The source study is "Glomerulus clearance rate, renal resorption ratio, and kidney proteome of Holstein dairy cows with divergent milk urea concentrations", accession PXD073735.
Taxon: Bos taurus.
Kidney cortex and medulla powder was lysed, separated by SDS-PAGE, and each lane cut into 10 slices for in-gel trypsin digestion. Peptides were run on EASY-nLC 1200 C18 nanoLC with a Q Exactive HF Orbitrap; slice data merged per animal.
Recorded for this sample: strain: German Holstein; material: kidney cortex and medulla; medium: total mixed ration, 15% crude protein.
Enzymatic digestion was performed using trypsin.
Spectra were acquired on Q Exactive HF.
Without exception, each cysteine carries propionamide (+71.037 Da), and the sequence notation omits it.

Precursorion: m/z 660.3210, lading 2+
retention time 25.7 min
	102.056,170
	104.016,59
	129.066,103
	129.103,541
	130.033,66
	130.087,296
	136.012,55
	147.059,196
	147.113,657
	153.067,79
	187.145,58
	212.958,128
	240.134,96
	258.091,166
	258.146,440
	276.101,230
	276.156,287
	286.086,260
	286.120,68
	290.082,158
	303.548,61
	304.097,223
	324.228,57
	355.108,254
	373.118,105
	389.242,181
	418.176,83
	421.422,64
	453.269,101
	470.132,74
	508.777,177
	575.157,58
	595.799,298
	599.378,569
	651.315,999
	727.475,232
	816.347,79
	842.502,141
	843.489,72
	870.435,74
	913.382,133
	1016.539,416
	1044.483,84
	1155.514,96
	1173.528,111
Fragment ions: 147.113 -> y1 +K | 276.156 -> y2 +E | 389.242 -> y3 +L | 599.378 -> y5 +PL | 727.475 -> y6 +K | 842.502 -> y7 +D | 1016.539 -> y8 +C | 508.777 -> y8(2+) | 595.799 -> y9(2+) +C | 304.097 -> b2 +EC | 1044.483 -> b8 | 1173.528 -> b9 +E | 129.103 -> y1-18 | 130.087 -> y1-17 | 258.146 -> y2-18 | 286.086 -> b2-18 | 575.157 -> b4-18 | 1155.514 -> b9-18 | 102.056 -> a1 | 276.101 -> a2 | 651.315 -> p-18(2+) | 290.082 -> int CD | 324.228 -> int PLL | 418.176 -> int CDK | 453.269 -> int PLLE
Likeliest peptide: ECCDKPLLEK
Conf.: almost certain, 99%
Mods: only the fixed ones
Molecular formula: C55H94N14O19S2
Share of listed intensity explained: 78%
Cleavages seen: 8 of 9
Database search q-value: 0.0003
Source protein: Albumin (ALB, P02769)
Residues: 300-309
Species: Bos taurus
Measured neutral mass: 1318.627 Da